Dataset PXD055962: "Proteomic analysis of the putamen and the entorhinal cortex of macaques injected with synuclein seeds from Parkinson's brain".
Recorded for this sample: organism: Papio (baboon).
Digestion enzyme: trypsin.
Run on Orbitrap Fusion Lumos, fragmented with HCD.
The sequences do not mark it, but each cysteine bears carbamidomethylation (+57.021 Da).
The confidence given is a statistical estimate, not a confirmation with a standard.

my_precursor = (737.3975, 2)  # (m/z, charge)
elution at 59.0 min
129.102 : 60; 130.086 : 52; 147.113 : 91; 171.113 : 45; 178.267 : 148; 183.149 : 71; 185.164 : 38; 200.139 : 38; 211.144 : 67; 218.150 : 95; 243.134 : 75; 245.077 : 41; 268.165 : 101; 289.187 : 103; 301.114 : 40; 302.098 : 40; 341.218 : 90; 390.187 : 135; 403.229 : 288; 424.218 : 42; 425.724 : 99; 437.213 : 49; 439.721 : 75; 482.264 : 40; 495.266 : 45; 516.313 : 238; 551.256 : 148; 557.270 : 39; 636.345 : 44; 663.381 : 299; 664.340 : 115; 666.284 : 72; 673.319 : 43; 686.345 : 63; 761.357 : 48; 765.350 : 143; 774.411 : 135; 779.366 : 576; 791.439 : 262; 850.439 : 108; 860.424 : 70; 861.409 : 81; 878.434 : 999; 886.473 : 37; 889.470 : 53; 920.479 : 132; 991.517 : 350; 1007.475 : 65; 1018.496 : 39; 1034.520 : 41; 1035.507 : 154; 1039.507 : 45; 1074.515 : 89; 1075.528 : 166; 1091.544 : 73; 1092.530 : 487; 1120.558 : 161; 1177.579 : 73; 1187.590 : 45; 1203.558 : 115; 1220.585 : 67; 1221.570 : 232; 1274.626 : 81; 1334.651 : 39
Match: ATLLGEELASAATAR
Chance of being right: 0.60
Close rivals: KVPDNQQFLDLR isolated at M+1, 0.20
Another sequence also explains some of the peaks.
Assigned peaks, taking the likeliest candidate:
889.470 y9
1018.496 y10 +E
1075.528 y11 +G
268.165 b3-18
Further peaks fit a co-eluting peptide: LGEHNIDVLEGNEQFINAAK [z=3] - y1 147.113, b2 171.113, y2 218.150, y3 289.187, y4 403.229, b4 437.213, y5 516.313, b5 551.256, y6 663.381, b6 664.340, b7 779.366, y7 791.439, b8 878.434, y8 920.479, b9 991.517, y9 1034.520, y10 1091.544, b10 1120.558, b11 1177.579, y11 1220.585